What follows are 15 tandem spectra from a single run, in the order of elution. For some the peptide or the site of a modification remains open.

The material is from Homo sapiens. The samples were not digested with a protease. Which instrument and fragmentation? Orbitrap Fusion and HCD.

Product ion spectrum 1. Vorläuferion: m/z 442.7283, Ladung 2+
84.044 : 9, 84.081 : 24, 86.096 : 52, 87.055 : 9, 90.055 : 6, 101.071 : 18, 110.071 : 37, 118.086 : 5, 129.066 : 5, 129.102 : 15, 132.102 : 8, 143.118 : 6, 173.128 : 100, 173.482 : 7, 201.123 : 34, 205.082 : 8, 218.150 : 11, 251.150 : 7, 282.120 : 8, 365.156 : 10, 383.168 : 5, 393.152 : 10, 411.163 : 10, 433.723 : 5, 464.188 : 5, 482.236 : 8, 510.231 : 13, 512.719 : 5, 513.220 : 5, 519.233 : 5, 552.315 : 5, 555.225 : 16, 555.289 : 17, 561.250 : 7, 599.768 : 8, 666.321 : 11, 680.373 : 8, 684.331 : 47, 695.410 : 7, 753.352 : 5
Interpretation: SLEGSHVGV
Confidence in the match: high, 90%
Error: +2.4 ppm | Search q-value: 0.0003 | From protein: Nucleoredoxin (NXN, Q6DKJ4) | Order taken from the database: S1-L2, G4-G8
Matched peaks: {"173.128": "a(2)", "86.096": "immonium L/I", "684.331": "y(7)", "110.071": "immonium H", "201.123": "b(2)", "555.289": "y(6)", "666.321": "y(7)-H2O", "411.163": "int EGSH", "84.044": "immonium E-H2O", "282.120": "int GSH", "433.723": "p-H2O²⁺", "118.086": "y(1)"}

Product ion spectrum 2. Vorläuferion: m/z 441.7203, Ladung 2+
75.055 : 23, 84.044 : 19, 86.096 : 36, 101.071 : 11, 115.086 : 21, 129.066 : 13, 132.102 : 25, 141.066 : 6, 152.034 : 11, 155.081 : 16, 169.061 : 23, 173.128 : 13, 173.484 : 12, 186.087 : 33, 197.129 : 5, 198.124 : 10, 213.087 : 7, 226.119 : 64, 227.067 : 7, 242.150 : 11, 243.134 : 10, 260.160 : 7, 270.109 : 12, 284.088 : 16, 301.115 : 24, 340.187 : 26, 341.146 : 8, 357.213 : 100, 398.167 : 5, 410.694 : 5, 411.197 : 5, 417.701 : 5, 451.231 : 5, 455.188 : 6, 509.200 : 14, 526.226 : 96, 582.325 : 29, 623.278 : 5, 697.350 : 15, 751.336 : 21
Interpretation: GQDPGAPQL
Confidence in the match: very high, 99%
Error: +2.0 ppm | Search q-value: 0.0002 | From protein: G patch domain-containing protein 4 (GPATCH4, Q5T3I0) | Order taken from the database: G1-Q2
Matched peaks: {"357.213": "y(3)", "526.226": "b(6)", "226.119": "int PQ", "86.096": "immonium L/I", "186.087": "b(2)", "582.325": "y(6)", "340.187": "y(3)-NH3", "132.102": "y(1)", "301.115": "b(3)", "169.061": "b(2)-NH3", "751.336": "b(8)", "84.044": "immonium Q-NH3", "155.081": "int PG", "284.088": "b(3)-NH3", "697.350": "y(7)", "509.200": "b(6)-NH3", "129.066": "int GA", "270.109": "int DPG", "242.150": "y(2)-H2O", "101.071": "immonium Q", "243.134": "y(2)-NH3", "198.124": "int PQ-CO", "341.146": "int QDP", "213.087": "int DP", "260.160": "y(2)", "455.188": "b(5)", "451.231": "int PGAPQ", "623.278": "b(7)", "398.167": "b(4)"}

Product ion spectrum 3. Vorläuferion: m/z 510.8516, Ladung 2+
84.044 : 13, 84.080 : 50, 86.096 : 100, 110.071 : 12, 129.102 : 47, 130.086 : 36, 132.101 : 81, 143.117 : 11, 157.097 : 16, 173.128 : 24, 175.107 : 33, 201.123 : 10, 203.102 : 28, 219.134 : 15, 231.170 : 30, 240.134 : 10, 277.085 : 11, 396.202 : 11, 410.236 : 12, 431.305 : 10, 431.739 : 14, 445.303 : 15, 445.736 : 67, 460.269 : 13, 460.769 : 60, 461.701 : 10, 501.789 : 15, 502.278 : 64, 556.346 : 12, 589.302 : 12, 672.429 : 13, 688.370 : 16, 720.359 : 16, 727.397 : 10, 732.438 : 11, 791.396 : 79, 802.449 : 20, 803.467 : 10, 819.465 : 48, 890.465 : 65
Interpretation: KLHGKILVI
Confidence in the match: high, 90%
Error: +3.0 ppm | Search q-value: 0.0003 | From protein: RNA-binding protein 41 (RBM41, Q96IZ5) | Order taken from the database: K1-L7
Matched peaks: {"86.096": "immonium L/I", "132.101": "y(1)", "84.080": "immonium K-NH3", "231.170": "y(2)", "445.303": "b(8)²⁺", "110.071": "immonium H"}
Probably mixed in: TTM[+15.9949]EKLAVL (2+), giving b(2) 203.102, y(6) 672.429, b(6) 720.359, b(7) 791.396, y(7) 819.465, b(8) 890.465

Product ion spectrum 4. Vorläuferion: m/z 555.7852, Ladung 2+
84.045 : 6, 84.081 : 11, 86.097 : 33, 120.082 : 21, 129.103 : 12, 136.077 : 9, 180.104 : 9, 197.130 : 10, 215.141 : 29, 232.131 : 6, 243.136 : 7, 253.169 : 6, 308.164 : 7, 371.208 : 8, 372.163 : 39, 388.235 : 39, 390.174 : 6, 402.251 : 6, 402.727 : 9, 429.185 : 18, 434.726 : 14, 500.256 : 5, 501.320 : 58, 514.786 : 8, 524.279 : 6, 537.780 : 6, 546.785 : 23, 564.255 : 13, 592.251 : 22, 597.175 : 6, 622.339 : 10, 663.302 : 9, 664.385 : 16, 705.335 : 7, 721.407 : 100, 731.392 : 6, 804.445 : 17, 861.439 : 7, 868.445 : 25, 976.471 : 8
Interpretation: ELM[+15.9949]GYIRNV
Confidence in the match: very high, 99%
Error: +1.7 ppm | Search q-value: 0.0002 | From protein: Focadhesin (FOCAD, Q5VW36) | Order taken from the database: E1-L2, N8-V9
Matched peaks: {"721.407": "y(6)", "501.320": "y(4)", "388.235": "y(3)", "372.163": "b(3)-H2O", "86.097": "immonium L/I", "215.141": "a(2)", "868.445": "y(7)", "546.785": "p-H2O²⁺", "592.251": "b(5)-H2O", "429.185": "b(4)-H2O", "804.445": "y(7)-CH4SO", "664.385": "y(5)", "434.726": "y(7)²⁺", "402.727": "y(7)-CH4SO²⁺", "136.077": "immonium Y", "976.471": "b(8)-NH3", "371.208": "y(3)-NH3", "243.136": "b(2)", "705.335": "b(6)-H2O", "861.439": "b(7)-H2O", "390.174": "b(3)", "84.045": "immonium E-H2O", "232.131": "y(2)"}

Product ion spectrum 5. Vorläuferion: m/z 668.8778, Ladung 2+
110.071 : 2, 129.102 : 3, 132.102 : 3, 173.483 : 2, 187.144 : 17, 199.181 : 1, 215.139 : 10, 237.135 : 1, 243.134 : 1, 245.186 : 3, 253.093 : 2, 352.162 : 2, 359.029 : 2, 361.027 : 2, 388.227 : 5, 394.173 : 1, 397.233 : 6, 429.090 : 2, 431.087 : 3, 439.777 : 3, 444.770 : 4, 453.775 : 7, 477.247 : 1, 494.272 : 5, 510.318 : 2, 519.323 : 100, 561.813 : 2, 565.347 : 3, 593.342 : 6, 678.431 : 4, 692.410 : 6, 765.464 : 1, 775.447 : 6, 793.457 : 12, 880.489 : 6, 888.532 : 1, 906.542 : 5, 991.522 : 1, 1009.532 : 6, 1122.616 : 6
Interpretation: TLLESDLYRKV
Confidence in the match: very high, 99%
Error: +0.9 ppm | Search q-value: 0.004 | From protein: Son of sevenless homolog 2 (SOS2, Q07890) | Order taken from the database: T1-L2, Y8-V11
Matched peaks: {"187.144": "a(2)", "793.457": "y(6)", "215.139": "b(2)", "1122.616": "y(9)", "775.447": "y(6)-H2O", "880.489": "y(7)", "1009.532": "y(8)", "397.233": "y(6)²⁺", "388.227": "y(6)-H2O²⁺", "678.431": "y(5)", "565.347": "y(4)", "561.813": "y(9)²⁺", "991.522": "y(8)-H2O"}

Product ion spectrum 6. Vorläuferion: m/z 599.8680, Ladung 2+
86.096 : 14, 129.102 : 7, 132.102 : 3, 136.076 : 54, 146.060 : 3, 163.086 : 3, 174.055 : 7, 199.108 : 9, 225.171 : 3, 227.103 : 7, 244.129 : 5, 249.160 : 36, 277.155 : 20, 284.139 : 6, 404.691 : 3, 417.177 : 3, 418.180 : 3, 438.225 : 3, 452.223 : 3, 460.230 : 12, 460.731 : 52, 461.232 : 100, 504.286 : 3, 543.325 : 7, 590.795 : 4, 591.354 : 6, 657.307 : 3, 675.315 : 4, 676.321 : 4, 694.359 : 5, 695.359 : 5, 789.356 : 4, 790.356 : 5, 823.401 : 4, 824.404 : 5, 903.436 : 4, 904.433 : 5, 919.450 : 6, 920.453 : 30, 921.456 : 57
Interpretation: unknown

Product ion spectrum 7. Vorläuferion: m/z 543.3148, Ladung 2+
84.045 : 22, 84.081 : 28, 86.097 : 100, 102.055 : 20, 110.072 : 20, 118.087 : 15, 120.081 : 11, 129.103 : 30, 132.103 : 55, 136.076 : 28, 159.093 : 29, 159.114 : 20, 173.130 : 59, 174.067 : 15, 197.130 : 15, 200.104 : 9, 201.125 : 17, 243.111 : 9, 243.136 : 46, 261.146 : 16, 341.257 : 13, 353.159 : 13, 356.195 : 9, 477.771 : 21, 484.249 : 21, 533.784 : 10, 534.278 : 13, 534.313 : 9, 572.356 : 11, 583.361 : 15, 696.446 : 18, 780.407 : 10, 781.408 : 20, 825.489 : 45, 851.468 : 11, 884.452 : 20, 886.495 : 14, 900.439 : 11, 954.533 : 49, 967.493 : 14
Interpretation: KVLNQLEEL
Confidence in the match: very high, 98%
Error: +2.0 ppm | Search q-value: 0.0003 | Order taken from the database: K1-L3, N4-Q5
Matched peaks: {"86.097": "immonium L/I", "132.103": "y(1)", "954.533": "b(8)", "243.136": "y(2)-H2O", "825.489": "b(7)", "84.081": "immonium K-NH3", "84.045": "immonium E-H2O", "477.771": "b(8)²⁺", "102.055": "immonium E", "696.446": "b(6)", "261.146": "y(2)", "583.361": "b(5)", "341.257": "b(3)", "243.111": "int NQ", "356.195": "int LNQ", "534.313": "p-H2O²⁺"}

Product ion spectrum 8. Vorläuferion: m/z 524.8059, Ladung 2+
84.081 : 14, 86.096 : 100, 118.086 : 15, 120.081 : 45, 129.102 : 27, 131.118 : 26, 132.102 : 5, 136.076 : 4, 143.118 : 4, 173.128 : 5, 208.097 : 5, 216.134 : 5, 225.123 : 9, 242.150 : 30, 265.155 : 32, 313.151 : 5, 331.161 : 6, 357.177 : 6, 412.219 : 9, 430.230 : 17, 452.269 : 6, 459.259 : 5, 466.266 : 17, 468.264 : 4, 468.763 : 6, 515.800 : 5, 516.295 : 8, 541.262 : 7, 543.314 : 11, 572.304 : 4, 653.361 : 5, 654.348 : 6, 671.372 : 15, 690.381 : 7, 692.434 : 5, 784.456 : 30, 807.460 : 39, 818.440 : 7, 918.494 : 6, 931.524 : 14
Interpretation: LQDSKVIFV
Confidence in the match: very high, 99%
Error: +0.8 ppm | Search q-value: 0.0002 | From protein: Nuclear factor of activated T-cells, cytoplasmic 1 (NFATC1, O95644) | Order taken from the database: S4-K5
Matched peaks: {"86.096": "immonium L/I", "120.081": "immonium F", "807.460": "y(7)", "265.155": "y(2)", "784.456": "b(7)", "242.150": "b(2)", "466.266": "b(8)²⁺", "430.230": "int DSKV", "671.372": "b(6)", "118.086": "y(1)", "931.524": "b(8)", "84.081": "immonium K-NH3", "225.123": "b(2)-NH3", "516.295": "p-NH3²⁺", "331.161": "int DSK", "654.348": "b(6)-NH3", "918.494": "y(8)-NH3", "357.177": "b(3)", "515.800": "p-H2O²⁺", "653.361": "b(6)-H2O", "313.151": "int DSK-H2O", "692.434": "y(6)", "459.259": "y(8)-H2O²⁺", "216.134": "int SK", "572.304": "b(5)", "468.264": "y(8)²⁺"}

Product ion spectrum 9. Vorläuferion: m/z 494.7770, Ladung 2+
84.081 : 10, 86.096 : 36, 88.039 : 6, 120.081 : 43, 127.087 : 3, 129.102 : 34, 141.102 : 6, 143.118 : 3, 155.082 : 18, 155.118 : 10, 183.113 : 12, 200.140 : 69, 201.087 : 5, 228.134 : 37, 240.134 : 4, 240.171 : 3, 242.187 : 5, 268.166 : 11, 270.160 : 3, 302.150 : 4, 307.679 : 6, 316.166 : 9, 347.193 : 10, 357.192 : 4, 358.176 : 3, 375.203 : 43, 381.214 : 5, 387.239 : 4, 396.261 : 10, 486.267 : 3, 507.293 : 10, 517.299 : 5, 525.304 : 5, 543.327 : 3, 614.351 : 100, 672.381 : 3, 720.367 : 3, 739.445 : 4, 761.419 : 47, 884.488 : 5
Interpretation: NLFPGLKEA
Confidence in the match: very high, 99%
Error: +0.5 ppm | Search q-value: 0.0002 | From protein: Coatomer subunit beta' (COPB2, P35606) | Order taken from the database: N1-L2, G5-L6, K7-A9
Matched peaks: {"614.351": "y(6)", "200.140": "a(2)", "761.419": "y(7)", "375.203": "b(3)", "120.081": "immonium F", "228.134": "b(2)", "86.096": "immonium L/I", "155.082": "int PG", "268.166": "int PGL", "347.193": "y(3)", "84.081": "immonium K-NH3", "396.261": "int PGLK", "307.679": "y(6)²⁺", "381.214": "y(7)²⁺", "517.299": "y(5)", "242.187": "int LK", "525.304": "int PGLKE", "201.087": "y(2)-H2O", "302.150": "int FPG", "357.192": "b(3)-H2O", "358.176": "b(3)-NH3", "486.267": "p-NH3²⁺", "127.087": "int PG-CO"}

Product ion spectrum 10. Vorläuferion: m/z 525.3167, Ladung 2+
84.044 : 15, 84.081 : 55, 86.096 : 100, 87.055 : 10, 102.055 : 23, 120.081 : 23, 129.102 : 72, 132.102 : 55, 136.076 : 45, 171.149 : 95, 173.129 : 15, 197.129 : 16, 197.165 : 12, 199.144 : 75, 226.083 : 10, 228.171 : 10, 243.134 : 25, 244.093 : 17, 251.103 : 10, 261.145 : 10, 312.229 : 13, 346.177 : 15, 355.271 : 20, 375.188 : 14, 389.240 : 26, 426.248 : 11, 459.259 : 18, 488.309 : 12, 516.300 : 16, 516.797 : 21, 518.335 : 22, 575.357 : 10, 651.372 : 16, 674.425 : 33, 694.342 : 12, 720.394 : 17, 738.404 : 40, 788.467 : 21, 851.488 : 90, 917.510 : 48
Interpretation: VVLSYVKEI
Confidence in the match: very high, 99%
Error: +1.9 ppm | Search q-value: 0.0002 | From protein: Vacuolar protein sorting-associated protein 41 homolog (VPS41, P49754) | Order taken from the database: none
Matched peaks: {"86.096": "immonium L/I", "171.149": "a(2)", "851.488": "y(7)", "199.144": "b(2)", "84.081": "immonium K-NH3", "132.102": "y(1)", "136.076": "immonium Y", "738.404": "y(6)", "389.240": "y(3)", "243.134": "y(2)-H2O", "102.055": "immonium E", "720.394": "y(6)-H2O", "651.372": "y(5)", "84.044": "immonium E-H2O", "312.229": "b(3)", "488.309": "y(4)", "426.248": "y(7)²⁺", "228.171": "int VK", "251.103": "int SY", "261.145": "y(2)"}
Probably mixed in: KLLYGVNEI (2+), giving b(3) 355.271, y(3) 375.188, b(4) 518.335, b(5) 575.357, b(6) 674.425, y(6) 694.342, b(7) 788.467, b(8) 917.510

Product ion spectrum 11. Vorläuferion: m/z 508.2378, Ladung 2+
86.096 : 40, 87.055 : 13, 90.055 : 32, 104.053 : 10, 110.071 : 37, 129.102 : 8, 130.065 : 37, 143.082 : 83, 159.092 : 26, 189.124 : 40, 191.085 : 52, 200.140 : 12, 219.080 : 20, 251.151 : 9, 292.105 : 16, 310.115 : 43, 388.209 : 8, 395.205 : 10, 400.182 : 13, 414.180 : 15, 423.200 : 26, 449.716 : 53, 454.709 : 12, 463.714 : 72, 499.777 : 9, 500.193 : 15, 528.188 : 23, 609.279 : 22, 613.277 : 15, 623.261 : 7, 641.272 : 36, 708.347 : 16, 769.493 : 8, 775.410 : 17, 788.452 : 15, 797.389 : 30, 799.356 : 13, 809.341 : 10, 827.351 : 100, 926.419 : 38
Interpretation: SMGDHLWVA
Confidence in the match: very high, 99%
Error: +1.7 ppm | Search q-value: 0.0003 | From protein: Glutamine synthetase (GLUL, P15104) | Order taken from the database: S1-M2, G3-H5
Matched peaks: {"827.351": "b(7)", "463.714": "b(8)²⁺", "191.085": "a(2)", "310.115": "int GDH", "189.124": "y(2)", "86.096": "immonium L/I", "926.419": "b(8)", "110.071": "immonium H", "641.272": "b(6)", "90.055": "y(1)", "797.389": "y(7)", "423.200": "int GDHL", "159.092": "immonium W", "528.188": "b(5)", "219.080": "b(2)", "414.180": "b(7)²⁺", "500.193": "a(5)", "613.277": "a(6)", "799.356": "a(7)", "454.709": "b(8)-H2O²⁺", "809.341": "b(7)-H2O", "104.053": "immonium M", "251.151": "int HL", "623.261": "b(6)-H2O"}

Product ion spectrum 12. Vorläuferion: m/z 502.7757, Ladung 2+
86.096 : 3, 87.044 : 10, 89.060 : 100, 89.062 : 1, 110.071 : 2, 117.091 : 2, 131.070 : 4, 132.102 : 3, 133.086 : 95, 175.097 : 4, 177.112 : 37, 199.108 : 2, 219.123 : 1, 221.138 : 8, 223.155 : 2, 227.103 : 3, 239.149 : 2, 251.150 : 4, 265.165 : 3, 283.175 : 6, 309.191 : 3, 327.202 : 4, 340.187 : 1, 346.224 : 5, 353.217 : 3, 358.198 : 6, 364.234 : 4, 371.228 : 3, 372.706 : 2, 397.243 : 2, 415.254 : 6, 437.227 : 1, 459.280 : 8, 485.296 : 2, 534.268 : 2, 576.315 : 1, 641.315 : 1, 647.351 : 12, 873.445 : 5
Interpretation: HLIPDAPEL
Confidence in the match: high, 90%
Error: +3.0 ppm | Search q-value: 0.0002 | From protein: Coatomer subunit beta (COPB1, P53618) | Order taken from the database: H1-L2, P4-D5
Matched peaks: {"647.351": "b(6)", "358.198": "y(3)", "346.224": "b(3)-H2O", "873.445": "b(8)", "364.234": "b(3)", "251.150": "b(2)", "86.096": "immonium L/I", "132.102": "y(1)", "223.155": "a(2)", "372.706": "b(7)²⁺", "110.071": "immonium H", "576.315": "b(5)", "437.227": "b(8)²⁺", "340.187": "y(3)-H2O", "641.315": "y(6)"}

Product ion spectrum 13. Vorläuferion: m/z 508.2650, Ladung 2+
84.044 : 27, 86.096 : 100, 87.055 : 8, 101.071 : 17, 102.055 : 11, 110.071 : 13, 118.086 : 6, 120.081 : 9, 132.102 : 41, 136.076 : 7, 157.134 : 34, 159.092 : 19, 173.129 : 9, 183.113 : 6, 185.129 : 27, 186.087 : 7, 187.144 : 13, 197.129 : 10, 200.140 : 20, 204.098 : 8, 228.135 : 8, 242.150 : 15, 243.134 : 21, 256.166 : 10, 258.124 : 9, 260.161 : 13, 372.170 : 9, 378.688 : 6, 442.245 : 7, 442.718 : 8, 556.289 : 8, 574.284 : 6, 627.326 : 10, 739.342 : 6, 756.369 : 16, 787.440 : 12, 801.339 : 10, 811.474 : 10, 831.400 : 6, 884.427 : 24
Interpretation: ALAWNAEQL
Confidence in the match: very high, 99%
Error: +2.0 ppm | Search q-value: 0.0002 | From protein: Fizzy-related protein homolog (FZR1, Q9UM11) | Order taken from the database: A1-L2
Matched peaks: {"86.096": "immonium L/I", "132.102": "y(1)", "157.134": "a(2)", "84.044": "immonium E-H2O", "185.129": "b(2)", "884.427": "b(8)", "243.134": "y(2)-NH3", "159.092": "immonium W", "101.071": "immonium Q", "756.369": "b(7)", "242.150": "y(2)-H2O", "260.161": "y(2)", "102.055": "immonium E", "256.166": "b(3)", "627.326": "b(6)", "372.170": "int AWN", "258.124": "int AW", "556.289": "b(5)", "87.055": "immonium N", "442.245": "b(4)", "186.087": "int NA", "574.284": "y(5)", "831.400": "y(7)", "739.342": "b(7)-NH3"}

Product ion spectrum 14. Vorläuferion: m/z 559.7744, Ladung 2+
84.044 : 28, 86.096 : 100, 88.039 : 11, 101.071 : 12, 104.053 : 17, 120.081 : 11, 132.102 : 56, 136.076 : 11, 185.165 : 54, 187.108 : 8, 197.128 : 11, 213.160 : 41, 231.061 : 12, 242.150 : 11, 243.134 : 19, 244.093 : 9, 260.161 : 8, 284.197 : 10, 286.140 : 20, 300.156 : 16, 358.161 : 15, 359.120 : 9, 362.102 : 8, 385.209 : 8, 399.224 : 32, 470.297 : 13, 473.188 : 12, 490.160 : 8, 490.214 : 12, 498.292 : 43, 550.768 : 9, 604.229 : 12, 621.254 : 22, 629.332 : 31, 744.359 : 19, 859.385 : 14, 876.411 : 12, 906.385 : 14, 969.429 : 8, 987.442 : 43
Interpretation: VLADVMDDQL
Confidence in the match: very high, 99%
Error: +1.5 ppm | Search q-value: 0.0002 | From protein: Protein virilizer homolog (VIRMA, Q69YN4) | Order taken from the database: V1-L2
Matched peaks: {"86.096": "immonium L/I", "132.102": "y(1)", "185.165": "a(2)", "987.442": "b(9)", "498.292": "b(5)", "213.160": "b(2)", "399.224": "b(4)", "629.332": "b(6)", "84.044": "immonium Q-NH3", "621.254": "y(5)", "286.140": "int ADV", "243.134": "y(2)-NH3", "744.359": "b(7)", "104.053": "immonium M", "300.156": "int LAD", "358.161": "y(3)-NH3", "906.385": "y(8)", "859.385": "b(8)", "470.297": "a(5)", "604.229": "y(5)-NH3", "101.071": "immonium Q", "473.188": "y(4)-NH3", "231.061": "int DD", "490.214": "y(4)", "88.039": "immonium D", "242.150": "y(2)-H2O", "284.197": "b(3)", "244.093": "int DQ", "550.768": "p-H2O²⁺", "359.120": "int DDQ", "260.161": "y(2)", "969.429": "b(9)-H2O", "362.102": "int MDD", "490.160": "int MDDQ"}

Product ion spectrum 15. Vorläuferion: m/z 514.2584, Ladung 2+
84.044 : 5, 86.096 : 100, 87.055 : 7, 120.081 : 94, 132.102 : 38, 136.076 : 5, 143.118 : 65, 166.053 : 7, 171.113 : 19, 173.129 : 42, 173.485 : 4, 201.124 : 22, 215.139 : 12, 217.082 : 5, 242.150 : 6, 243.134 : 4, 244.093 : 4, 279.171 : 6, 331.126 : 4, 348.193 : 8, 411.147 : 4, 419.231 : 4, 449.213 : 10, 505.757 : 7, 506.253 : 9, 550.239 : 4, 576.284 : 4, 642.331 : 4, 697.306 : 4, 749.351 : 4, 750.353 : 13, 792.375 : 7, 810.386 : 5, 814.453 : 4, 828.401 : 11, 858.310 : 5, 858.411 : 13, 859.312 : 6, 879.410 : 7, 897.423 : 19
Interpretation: SLFASENFL
Confidence in the match: high, 95%
Error: +0.0 ppm | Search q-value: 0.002 | From protein: Zinc finger CCCH domain-containing protein 7A (ZC3H7A, Q8IWR0) | Order taken from the database: S1-L2, S5-N7
Matched peaks: {"86.096": "immonium L/I", "120.081": "immonium F", "173.129": "a(2)", "132.102": "y(1)", "201.124": "b(2)", "348.193": "b(3)", "87.055": "immonium N", "279.171": "y(2)", "84.044": "immonium E-H2O", "217.082": "int SE", "244.093": "int EN", "749.351": "b(7)", "331.126": "int SEN", "419.231": "b(4)"}